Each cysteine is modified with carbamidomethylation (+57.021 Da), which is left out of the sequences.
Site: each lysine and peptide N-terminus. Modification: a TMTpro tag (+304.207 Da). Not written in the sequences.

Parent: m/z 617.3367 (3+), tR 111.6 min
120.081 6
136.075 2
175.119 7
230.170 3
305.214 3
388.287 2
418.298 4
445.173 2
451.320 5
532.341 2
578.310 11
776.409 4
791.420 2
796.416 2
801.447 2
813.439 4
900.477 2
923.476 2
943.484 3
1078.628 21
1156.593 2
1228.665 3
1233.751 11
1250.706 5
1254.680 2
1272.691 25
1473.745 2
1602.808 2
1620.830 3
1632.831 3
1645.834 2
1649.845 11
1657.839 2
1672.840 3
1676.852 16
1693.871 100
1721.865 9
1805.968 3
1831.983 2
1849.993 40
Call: unidentified

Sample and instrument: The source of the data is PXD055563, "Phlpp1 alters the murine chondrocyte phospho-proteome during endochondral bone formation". The sample material stems from Mus musculus. Sample conditions: material: chondrocytes; extract: total protein (unenriched); fraction: 02. Digestion protease: trypsin. The spectra were recorded on Orbitrap Fusion Lumos.